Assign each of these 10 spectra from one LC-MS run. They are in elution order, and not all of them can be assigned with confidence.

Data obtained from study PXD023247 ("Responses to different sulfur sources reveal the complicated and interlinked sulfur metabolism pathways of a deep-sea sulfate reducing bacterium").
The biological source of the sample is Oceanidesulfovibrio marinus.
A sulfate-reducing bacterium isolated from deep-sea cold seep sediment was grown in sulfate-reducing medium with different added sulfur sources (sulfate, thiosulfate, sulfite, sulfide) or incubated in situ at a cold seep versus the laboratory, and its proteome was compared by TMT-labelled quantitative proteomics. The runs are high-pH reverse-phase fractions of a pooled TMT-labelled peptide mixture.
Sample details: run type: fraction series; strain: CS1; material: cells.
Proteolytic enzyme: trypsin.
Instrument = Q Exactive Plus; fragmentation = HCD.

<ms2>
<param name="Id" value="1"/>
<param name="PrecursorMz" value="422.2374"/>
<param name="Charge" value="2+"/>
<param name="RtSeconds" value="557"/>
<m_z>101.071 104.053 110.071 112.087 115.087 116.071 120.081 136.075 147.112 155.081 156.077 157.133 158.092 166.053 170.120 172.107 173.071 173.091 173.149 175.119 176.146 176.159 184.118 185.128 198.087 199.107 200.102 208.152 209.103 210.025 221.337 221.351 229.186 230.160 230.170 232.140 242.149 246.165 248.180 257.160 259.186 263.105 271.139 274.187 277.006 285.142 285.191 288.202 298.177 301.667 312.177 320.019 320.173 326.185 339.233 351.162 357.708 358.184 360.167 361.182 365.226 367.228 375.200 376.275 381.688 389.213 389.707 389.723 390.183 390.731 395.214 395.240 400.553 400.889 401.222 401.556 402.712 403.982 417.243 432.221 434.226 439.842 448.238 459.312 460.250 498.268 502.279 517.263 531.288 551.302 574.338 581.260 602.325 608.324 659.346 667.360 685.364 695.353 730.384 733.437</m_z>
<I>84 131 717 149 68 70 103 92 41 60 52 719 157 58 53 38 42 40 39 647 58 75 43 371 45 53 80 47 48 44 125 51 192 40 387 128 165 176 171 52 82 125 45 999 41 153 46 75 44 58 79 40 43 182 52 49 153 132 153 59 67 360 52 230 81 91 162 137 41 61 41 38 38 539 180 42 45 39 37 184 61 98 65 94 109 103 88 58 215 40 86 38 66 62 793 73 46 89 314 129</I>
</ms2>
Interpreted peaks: [(112.087, "imm. R-17"), (157.133, "a2"), (158.092, "y1-17"), (175.119, "y1"), (185.128, "b2"), (200.102, "internal AGA"), (242.149, "b3"), (257.160, "y2-17"), (271.139, "internal AGAA"), (274.187, "y2"), (301.667, "y6^2+"), (389.213, "y3"), (460.250, "y4"), (531.288, "y5"), (602.325, "y6"), (659.346, "y7"), (730.384, "y8")]
Ranked matches: {"LAGAAADVR": "firm, 99%"}
Monoisotopic mass: 842.4610 Da | Cleavages seen: 8 of 8

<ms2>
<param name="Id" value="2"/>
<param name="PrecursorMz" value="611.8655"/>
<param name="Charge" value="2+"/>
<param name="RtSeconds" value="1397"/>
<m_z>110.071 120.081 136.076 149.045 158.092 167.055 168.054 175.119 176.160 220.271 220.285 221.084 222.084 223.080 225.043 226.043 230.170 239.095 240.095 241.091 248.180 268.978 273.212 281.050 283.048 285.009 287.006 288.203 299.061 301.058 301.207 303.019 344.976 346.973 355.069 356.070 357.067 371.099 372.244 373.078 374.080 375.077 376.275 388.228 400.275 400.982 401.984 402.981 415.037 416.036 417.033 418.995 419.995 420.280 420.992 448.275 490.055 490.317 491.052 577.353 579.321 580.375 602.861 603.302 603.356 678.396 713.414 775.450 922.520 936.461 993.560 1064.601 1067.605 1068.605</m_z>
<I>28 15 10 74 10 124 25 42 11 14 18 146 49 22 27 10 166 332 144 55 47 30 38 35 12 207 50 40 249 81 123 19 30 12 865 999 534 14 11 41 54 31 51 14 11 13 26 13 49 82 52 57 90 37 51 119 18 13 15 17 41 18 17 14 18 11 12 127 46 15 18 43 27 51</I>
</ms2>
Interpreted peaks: [(120.081, "imm. F"), (230.170, "cleaved tag"), (273.212, "a1"), (301.207, "b1"), (376.275, "y1"), (388.228, "y5^2+"), (420.280, "a2"), (448.275, "b2"), (490.317, "y2"), (577.353, "y3"), (602.861, "parent-18^2+"), (678.396, "y4"), (775.450, "y5"), (922.520, "y6")]
Ranked matches: {"(tmt)-AFPTSNK(tmt)": "good, 90%"}
Monoisotopic mass: 1221.7123 Da | Cleavages seen: 6 of 6

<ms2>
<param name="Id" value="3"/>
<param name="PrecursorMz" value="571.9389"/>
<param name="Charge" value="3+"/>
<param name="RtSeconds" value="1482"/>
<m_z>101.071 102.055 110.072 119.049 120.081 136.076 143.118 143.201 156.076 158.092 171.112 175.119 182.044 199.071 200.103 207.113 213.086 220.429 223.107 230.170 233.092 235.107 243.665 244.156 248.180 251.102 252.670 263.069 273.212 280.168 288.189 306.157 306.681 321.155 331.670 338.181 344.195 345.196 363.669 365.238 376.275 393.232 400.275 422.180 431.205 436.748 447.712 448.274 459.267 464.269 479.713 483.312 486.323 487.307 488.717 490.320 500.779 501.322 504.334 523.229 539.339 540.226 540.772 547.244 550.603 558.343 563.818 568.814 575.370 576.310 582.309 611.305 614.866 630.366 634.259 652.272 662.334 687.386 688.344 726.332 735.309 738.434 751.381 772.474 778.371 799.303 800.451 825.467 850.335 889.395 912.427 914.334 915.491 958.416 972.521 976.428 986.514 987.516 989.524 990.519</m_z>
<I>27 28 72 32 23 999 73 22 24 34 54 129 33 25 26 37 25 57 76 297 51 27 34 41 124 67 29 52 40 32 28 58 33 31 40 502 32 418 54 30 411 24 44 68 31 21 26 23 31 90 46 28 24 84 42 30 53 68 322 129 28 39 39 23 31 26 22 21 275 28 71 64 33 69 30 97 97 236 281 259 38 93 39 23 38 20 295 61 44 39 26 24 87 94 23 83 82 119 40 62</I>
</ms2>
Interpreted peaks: [(102.055, "imm. E"), (158.092, "y1-17"), (175.119, "y1"), (230.170, "cleaved tag"), (400.275, "b2"), (422.180, "y3"), (483.312, "b3-18"), (501.322, "b3"), (523.229, "y4"), (550.603, "parent-64^3+"), (630.366, "b4"), (634.259, "y5-18"), (652.272, "y5"), (687.386, "b5"), (735.309, "y6-64"), (799.303, "y6"), (850.335, "y7-64"), (914.334, "y7"), (915.491, "b7")]
Ranked matches: {"(tmt)-GLTEGLDM(ox)ETSC(cam)R": "good, 90%"}
Monoisotopic mass: 1712.7912 Da | Cleavages seen: 10 of 12

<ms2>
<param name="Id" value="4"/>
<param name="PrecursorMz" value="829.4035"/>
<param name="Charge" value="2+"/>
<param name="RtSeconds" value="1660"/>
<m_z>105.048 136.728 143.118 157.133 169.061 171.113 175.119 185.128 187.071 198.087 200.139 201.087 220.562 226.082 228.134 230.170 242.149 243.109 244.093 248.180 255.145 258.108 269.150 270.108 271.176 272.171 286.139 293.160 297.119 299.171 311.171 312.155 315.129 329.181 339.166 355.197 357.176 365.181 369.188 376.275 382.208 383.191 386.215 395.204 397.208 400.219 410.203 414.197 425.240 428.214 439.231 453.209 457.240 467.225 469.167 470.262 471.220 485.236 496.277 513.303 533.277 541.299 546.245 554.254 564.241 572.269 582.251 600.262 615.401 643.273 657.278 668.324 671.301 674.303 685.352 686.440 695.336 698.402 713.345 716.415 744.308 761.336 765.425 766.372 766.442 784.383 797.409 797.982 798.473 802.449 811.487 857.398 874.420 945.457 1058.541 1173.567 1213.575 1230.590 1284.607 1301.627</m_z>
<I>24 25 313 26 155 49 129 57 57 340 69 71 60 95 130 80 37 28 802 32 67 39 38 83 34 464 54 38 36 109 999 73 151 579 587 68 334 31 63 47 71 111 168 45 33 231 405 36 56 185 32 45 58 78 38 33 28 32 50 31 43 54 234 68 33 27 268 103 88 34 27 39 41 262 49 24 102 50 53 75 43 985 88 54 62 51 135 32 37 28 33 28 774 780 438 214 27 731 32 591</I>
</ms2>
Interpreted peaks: [(143.118, "internal GI-28"), (157.133, "internal IA-28"), (169.061, "b2-18"), (171.113, "internal GI"), (175.119, "y1"), (185.128, "internal IA"), (187.071, "b2"), (226.082, "b3-18"), (228.134, "internal GGI"), (242.149, "internal GIA"), (244.093, "b3"), (255.145, "y2-17"), (272.171, "y2"), (286.139, "internal GDL"), (299.171, "internal GGIA"), (329.181, "a4"), (339.166, "b4-18"), (357.176, "b4"), (369.188, "y3-17"), (386.215, "y3"), (400.219, "a5"), (410.203, "b5-18"), (428.214, "b5"), (457.240, "a6"), (467.225, "b6-18"), (485.236, "b6"), (546.245, "y4"), (572.269, "a7"), (582.251, "b7-18"), (600.262, "b7"), (657.278, "y5-17"), (674.303, "y5"), (685.352, "a8"), (695.336, "b8-18"), (713.345, "b8"), (744.308, "y6-17"), (761.336, "y6"), (766.372, "b9-18"), (784.383, "b9"), (857.398, "y7-17"), (874.420, "y7"), (945.457, "y8"), (1058.541, "y9"), (1173.567, "y10"), (1230.590, "y11"), (1284.607, "y12-17"), (1301.627, "y12")]
Ranked matches: {"EGGIAGDLALSQC(cam)NPR": "firm, 99%"}
Monoisotopic mass: 1656.7890 Da | Cleavages seen: 14 of 15

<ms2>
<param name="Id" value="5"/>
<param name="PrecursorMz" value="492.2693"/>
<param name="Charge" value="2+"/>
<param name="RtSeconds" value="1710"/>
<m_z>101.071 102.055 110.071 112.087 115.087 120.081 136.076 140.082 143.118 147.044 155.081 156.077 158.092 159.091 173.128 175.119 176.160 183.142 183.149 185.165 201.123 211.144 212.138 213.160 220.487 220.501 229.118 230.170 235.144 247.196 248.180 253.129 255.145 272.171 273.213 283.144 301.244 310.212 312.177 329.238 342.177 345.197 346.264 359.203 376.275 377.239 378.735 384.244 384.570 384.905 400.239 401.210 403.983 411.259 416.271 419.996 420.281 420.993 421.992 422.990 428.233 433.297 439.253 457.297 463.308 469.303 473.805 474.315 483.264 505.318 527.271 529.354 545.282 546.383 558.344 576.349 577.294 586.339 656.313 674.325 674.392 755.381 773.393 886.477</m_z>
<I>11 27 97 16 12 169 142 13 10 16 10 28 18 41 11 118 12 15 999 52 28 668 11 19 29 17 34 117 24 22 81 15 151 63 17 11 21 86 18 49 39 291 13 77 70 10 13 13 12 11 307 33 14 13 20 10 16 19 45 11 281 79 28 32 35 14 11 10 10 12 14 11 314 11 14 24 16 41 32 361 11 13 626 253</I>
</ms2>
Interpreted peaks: [(102.055, "imm. E"), (112.087, "imm. R-17"), (158.092, "y1-17"), (159.091, "imm. W"), (175.119, "y1"), (183.149, "a2"), (185.165, "internal LV-28"), (201.123, "internal VE-28"), (211.144, "b2"), (213.160, "internal LV"), (229.118, "internal VE"), (255.145, "y2-17"), (272.171, "y2"), (310.212, "b3"), (342.177, "y3-17"), (359.203, "y3"), (411.259, "a4"), (439.253, "b4"), (483.264, "parent-18^2+"), (527.271, "y4-18"), (545.282, "y4"), (656.313, "y5-18"), (674.325, "y5"), (755.381, "y6-18"), (773.393, "y6"), (886.477, "y7")]
Ranked matches: {"PLVEWSPR": "firm, 99%"}
Monoisotopic mass: 982.5236 Da | Cleavages seen: 7 of 7

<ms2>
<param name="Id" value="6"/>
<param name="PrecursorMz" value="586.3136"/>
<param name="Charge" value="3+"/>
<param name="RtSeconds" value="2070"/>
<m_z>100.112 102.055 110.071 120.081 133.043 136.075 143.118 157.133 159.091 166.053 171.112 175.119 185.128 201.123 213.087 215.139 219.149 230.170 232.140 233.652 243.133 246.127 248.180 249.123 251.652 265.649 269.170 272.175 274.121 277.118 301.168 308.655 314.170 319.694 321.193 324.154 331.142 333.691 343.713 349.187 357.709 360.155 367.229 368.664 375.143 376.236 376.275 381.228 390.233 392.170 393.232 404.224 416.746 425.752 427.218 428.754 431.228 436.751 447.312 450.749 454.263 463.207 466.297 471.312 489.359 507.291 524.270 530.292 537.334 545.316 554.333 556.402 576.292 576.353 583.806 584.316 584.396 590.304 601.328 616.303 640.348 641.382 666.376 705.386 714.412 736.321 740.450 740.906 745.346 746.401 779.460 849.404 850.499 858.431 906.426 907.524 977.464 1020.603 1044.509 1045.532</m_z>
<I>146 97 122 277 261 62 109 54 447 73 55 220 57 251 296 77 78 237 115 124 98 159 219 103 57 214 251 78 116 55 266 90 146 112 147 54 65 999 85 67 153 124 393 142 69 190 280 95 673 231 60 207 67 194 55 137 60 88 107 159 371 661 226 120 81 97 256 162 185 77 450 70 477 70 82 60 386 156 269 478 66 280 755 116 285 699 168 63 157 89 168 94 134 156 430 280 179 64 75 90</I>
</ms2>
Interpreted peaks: [(102.055, "imm. E"), (110.071, "imm. H"), (133.043, "imm. C(cam)"), (143.118, "internal VA-28"), (157.133, "internal LA-28"), (171.112, "internal VA"), (175.119, "y1"), (185.128, "internal LA"), (215.139, "internal EL-28"), (230.170, "cleaved tag"), (232.140, "y2"), (233.652, "b2^2+"), (243.133, "internal EL"), (246.127, "internal LC(cam)-28"), (269.170, "b3^2+"), (274.121, "internal LC(cam)"), (314.170, "internal AEL"), (331.142, "internal GLC(cam)"), (333.691, "b4^2+"), (360.155, "y6-17^2+"), (367.229, "b1"), (368.664, "y6^2+"), (375.143, "y3-17"), (381.228, "b5-18^2+"), (390.233, "b5^2+"), (392.170, "y3"), (416.746, "b6-18^2+"), (425.752, "b6^2+"), (454.263, "b7^2+"), (463.207, "y4"), (466.297, "b2"), (537.334, "b3"), (576.292, "y5"), (666.376, "b4"), (736.321, "y6"), (779.460, "b5"), (849.404, "y7"), (850.499, "b6"), (906.426, "y8"), (907.524, "b7"), (977.464, "y9"), (1020.603, "b8")]
Ranked matches: {"(tmt)-HVAELAGLC(cam)LAC(cam)GR picked at isotope +1": "firm, 99%"}
Monoisotopic mass: 1754.9123 Da | Cleavages seen: 13 of 13

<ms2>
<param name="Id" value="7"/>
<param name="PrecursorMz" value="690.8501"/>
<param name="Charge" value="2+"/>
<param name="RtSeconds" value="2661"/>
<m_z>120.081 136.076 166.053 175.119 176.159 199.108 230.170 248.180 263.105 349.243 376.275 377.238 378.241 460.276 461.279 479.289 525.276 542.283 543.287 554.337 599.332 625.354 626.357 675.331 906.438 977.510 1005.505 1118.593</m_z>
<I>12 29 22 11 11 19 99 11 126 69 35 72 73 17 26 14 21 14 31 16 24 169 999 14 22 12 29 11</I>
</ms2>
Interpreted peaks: [(166.053, "y1"), (199.108, "y2-64"), (230.170, "cleaved tag"), (263.105, "y2"), (906.438, "b6"), (977.510, "a7"), (1005.505, "b7"), (1118.593, "b8")]
Ranked matches: {"(tmt)-NITMC(cam)GVLPM(ox)": "fair, 75%"}

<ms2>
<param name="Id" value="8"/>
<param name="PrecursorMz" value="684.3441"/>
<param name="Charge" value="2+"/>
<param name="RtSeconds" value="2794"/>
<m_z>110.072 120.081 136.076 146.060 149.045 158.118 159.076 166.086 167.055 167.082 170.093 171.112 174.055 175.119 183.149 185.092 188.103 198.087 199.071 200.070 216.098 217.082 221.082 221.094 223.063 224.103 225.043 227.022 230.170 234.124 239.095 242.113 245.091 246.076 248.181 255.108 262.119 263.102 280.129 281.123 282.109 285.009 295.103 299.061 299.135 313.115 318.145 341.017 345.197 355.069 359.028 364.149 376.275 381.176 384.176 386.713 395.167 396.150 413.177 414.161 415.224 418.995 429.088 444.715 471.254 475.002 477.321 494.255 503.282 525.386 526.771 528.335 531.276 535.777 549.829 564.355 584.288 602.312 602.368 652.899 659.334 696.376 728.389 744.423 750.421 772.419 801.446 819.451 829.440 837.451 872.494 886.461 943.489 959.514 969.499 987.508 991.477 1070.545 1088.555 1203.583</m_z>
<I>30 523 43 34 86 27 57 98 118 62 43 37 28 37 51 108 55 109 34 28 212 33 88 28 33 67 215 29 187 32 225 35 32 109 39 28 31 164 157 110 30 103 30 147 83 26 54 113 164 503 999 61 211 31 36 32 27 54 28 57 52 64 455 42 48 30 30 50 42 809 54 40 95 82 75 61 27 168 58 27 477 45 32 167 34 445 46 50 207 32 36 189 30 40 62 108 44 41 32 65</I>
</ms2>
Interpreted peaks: [(120.081, "imm. F"), (166.086, "y1"), (198.087, "internal GGT-18"), (216.098, "internal GGT"), (230.170, "cleaved tag"), (262.119, "y2-18"), (263.102, "y2-17"), (280.129, "y2"), (345.197, "b1"), (364.149, "y3-17"), (381.176, "y3"), (503.282, "a2"), (531.276, "b2"), (602.312, "b3"), (659.334, "b4"), (744.423, "a5"), (772.419, "b5"), (801.446, "a6"), (829.440, "b6"), (886.461, "b7"), (959.514, "a8"), (969.499, "b8-18"), (987.508, "b8"), (1070.545, "b9-18"), (1088.555, "b9")]
Ranked matches: {"(tmt)-DWAGIGGTTNF": "firm, 99%"}
Monoisotopic mass: 1366.6720 Da | Cleavages seen: 10 of 10

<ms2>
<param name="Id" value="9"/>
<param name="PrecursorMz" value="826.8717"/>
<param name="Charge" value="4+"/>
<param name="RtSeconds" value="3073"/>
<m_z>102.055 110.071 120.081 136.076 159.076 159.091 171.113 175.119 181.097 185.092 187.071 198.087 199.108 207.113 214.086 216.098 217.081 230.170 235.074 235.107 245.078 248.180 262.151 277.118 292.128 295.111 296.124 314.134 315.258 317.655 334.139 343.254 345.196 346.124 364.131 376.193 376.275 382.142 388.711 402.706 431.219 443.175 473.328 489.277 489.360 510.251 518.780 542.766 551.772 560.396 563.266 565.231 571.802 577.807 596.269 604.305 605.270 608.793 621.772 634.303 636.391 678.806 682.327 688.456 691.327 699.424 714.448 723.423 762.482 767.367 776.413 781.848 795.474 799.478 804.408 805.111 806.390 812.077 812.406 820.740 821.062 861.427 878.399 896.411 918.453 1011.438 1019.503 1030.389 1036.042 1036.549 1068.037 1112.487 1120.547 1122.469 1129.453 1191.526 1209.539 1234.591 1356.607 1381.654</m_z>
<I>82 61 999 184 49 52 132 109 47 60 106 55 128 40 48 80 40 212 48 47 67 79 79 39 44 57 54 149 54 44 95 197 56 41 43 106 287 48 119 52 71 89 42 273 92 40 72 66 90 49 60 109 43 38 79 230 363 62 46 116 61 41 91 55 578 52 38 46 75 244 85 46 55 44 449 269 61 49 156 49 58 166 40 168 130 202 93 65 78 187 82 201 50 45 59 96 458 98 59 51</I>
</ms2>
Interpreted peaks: [(102.055, "imm. E"), (120.081, "imm. F"), (136.076, "imm. Y"), (159.076, "internal GT"), (159.091, "imm. W"), (171.113, "internal GI"), (175.119, "y1"), (181.097, "internal PT-18"), (187.071, "internal GE"), (198.087, "internal TN-18"), (199.108, "internal PT"), (207.113, "internal SF-28"), (216.098, "internal TN"), (217.081, "internal TD"), (230.170, "cleaved tag"), (235.074, "internal M(ox)S"), (235.107, "internal SF"), (245.078, "internal DE"), (262.151, "y2"), (277.118, "internal EF"), (292.128, "internal SFG"), (295.111, "internal FM(ox)"), (296.124, "internal PTD-18"), (314.134, "internal PTD"), (334.139, "internal FGE"), (345.196, "b1"), (346.124, "internal TDE"), (364.131, "internal FM(ox)S-18"), (376.193, "y3"), (382.142, "internal FM(ox)S"), (443.175, "internal PTDE"), (489.277, "y4"), (563.266, "b2"), (596.269, "y10-18^2+"), (604.305, "y5"), (605.270, "y10^2+"), (634.303, "b3"), (678.806, "y11^2+"), (691.327, "b4"), (767.367, "y6"), (776.413, "a5"), (804.408, "b5"), (861.427, "b6"), (878.399, "y7-18"), (896.411, "y7"), (918.453, "b7"), (1011.438, "y8"), (1019.503, "b8"), (1112.487, "y9"), (1120.547, "b9"), (1191.526, "y10-18"), (1209.539, "y10"), (1234.591, "b10"), (1356.607, "y11"), (1381.654, "b11")]
Ranked matches: {"(tmt)-DW(diox)AGIGGTTNFM(ox)SFGEFPTDEYDLNSR": "good, 90%"}
Monoisotopic mass: 3303.4505 Da | Cleavages seen: 22 of 26

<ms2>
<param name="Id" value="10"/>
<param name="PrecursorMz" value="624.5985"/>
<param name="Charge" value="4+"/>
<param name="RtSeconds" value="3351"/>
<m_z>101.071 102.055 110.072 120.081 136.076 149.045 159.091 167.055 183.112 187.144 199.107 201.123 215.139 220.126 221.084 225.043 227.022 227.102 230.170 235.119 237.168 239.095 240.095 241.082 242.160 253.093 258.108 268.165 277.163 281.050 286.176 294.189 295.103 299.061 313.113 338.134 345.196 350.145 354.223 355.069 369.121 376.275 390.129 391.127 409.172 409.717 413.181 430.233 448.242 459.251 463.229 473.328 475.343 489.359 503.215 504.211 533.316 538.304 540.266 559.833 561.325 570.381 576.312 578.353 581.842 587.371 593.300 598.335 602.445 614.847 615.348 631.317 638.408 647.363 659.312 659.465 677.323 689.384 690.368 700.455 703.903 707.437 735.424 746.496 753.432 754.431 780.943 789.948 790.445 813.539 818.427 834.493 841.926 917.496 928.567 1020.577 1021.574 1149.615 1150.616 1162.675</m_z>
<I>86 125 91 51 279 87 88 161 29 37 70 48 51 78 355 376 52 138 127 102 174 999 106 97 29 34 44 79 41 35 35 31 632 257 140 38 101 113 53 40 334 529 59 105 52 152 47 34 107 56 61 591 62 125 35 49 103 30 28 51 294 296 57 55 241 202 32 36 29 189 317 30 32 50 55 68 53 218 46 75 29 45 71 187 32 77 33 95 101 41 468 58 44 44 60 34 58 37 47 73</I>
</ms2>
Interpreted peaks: [(101.071, "imm. Q"), (102.055, "imm. E"), (110.072, "imm. H"), (230.170, "cleaved tag"), (237.168, "y2^2+"), (268.165, "internal ATL-18"), (286.176, "internal ATL"), (294.189, "y3^2+"), (350.145, "internal PHD"), (376.275, "y1"), (430.233, "b2-18"), (448.242, "b2"), (463.229, "internal PHDL"), (473.328, "y2"), (533.316, "y7^2+"), (561.325, "b3"), (576.312, "internal PHDLI"), (581.842, "y8^2+"), (587.371, "y3"), (647.363, "y9^2+"), (689.384, "b4"), (700.455, "y4"), (703.903, "y10^2+"), (754.431, "y11^2+"), (780.943, "y12-18^2+"), (789.948, "y12^2+"), (790.445, "y12^2+ 13C"), (813.539, "y5"), (818.427, "b5"), (841.926, "b13^2+"), (917.496, "b6"), (928.567, "y6"), (1162.675, "y8")]
Ranked matches: {"(tmt)-MSLQEVATLMPHDLINPK(tmt)": "firm, 99%"}
Monoisotopic mass: 2494.3693 Da | Cleavages seen: 16 of 17